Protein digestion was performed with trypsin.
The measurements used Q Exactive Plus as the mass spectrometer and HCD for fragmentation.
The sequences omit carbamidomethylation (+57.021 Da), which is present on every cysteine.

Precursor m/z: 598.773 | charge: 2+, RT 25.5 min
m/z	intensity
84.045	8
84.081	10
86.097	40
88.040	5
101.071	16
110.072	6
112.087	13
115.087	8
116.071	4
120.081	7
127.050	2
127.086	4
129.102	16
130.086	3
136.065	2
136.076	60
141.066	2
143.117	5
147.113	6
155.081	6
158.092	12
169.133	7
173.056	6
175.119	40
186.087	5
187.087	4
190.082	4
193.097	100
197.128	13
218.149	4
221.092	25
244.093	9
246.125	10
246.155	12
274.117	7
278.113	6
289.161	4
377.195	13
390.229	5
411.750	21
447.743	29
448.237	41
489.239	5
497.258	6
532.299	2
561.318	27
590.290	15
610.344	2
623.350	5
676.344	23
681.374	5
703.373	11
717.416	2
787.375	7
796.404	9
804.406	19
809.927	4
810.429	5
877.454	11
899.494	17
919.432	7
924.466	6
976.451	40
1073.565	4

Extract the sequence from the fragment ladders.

A precursor at m/z 598.773 with charge 2+ means a neutral mass of 1195.531 Da.

y ions, from the C-terminus, starting at water plus a proton (19.018):
y2 246.155: +227.137 = maybe A + R, or L/I + N, or Q + V; order not shown
y3 377.195: +131.040 = M
y4 448.237: +71.042 = A
y5 561.318: +113.081 = L/I
y6 676.344: +115.026 = D
y7 804.406: +128.062 = Q
y8 919.432: +115.026 = D
y9 976.451: +57.019 = G
Spacing between the final y ion and MH+: 220.09 = maybe G + Y; order not shown

For the b series, read from the N-terminus and start from a proton (1.007):
b2 221.092: +220.085 = maybe G + Y; order not shown
b3 278.113: +57.021 = G

Reading, N- to C-terminus: (220.085 Da)GDQDLAM(227.137 Da) (unresolved stretches are given as masses). L stands for leucine or isoleucine, which have the same mass.

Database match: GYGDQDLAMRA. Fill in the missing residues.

220.085 Da is GY, whose residues add up to 220.085.
227.137 Da is RA, whose residues add up to 227.138.
The whole peptide comes to 1195.529 Da, against 1195.531 measured.

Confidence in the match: 0.99
Fragment annotation: [(84.045, "imm Q-NH3"), (86.097, "imm L/I"), (88.040, "imm D"), (101.071, "imm Q"), (112.087, "imm R-NH3"), (136.076, "imm Y"), (173.056, "int. GD"), (193.097, "a2"), (221.092, "b2"), (244.093, "int. DQ"), (246.155, "y2"), (278.113, "b3"), (377.195, "y3"), (448.237, "y4"), (561.318, "y5"), (676.344, "y6"), (787.375, "y7-NH3"), (804.406, "y7"), (919.432, "y8"), (976.451, "y9")]